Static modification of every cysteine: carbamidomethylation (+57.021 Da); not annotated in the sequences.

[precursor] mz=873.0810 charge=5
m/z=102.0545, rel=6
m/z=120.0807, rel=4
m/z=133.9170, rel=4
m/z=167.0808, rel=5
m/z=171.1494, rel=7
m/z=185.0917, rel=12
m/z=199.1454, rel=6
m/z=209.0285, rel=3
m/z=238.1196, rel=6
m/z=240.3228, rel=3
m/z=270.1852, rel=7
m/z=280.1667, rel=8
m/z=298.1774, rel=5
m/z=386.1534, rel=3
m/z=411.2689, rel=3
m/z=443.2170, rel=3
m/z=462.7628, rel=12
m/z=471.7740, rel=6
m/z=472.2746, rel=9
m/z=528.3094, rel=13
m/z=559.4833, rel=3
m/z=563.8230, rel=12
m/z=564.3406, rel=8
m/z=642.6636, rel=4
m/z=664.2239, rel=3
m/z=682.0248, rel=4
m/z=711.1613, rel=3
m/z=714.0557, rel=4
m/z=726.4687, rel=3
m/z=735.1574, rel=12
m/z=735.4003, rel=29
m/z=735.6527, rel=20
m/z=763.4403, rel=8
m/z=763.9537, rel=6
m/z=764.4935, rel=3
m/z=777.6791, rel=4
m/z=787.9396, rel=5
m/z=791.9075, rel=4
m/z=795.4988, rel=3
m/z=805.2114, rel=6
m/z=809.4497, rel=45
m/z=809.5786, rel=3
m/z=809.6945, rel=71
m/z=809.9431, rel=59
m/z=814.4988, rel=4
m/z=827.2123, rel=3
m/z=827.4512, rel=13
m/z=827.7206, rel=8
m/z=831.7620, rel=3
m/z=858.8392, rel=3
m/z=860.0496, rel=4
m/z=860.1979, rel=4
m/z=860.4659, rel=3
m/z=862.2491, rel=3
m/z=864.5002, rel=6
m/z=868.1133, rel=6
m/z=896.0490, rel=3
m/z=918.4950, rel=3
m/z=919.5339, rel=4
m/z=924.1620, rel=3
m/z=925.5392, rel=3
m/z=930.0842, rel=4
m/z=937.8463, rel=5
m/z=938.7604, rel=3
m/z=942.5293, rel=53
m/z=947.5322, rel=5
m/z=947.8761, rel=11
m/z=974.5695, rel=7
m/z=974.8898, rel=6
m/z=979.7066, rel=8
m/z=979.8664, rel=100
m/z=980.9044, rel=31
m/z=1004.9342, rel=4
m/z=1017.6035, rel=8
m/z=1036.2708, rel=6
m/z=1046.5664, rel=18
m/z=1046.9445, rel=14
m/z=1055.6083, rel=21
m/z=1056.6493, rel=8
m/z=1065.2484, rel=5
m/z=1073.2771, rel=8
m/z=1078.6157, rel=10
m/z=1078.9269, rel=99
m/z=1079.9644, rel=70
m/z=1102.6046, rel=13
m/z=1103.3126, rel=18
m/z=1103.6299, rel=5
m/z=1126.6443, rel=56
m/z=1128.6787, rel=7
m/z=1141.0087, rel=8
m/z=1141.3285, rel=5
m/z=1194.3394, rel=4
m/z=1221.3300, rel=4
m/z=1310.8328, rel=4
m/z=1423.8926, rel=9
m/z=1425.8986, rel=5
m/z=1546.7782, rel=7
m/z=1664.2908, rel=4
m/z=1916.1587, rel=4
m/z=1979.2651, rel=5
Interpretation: EIRTILSELAPSLPSYHNLEWRLDVQLASRSLRQQIK as its M+1 isotope (prob. 0.35) or EIRTILSELAPSLPSYHN(deam)LEWRLDVQLASRSLRQQIK (prob. 0.20)
Deamidation and a 13C precursor both add about 1 Da.
Interpreted peaks (first sequence): 102.0545: a(1) | 298.1774: b(5)-H2O(2+) | 462.7628: b(8)-H2O(2+) | 471.7740: b(8)(2+) | 472.2746: b(8)(2+) isotope | 528.3094: b(9)(2+) | 563.8230: b(10)(2+) | 763.9537: y(13)(2+) | 918.4950: y(22)(3+) | 942.5293: b(8) | 947.5322: y(23)(3+) | 979.8664: y(24)(3+) | 1046.5664: y(26)(3+) | 1055.6083: b(9) | 1078.9269: y(27)(3+) | 1102.6046: y(28)(3+) | 1126.6443: b(10)

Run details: The sample originates from Homo sapiens. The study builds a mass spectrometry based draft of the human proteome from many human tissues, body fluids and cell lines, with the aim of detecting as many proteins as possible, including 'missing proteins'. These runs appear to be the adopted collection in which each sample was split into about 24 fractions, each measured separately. Digestion was done with trypsin. Fragmentation = HCD.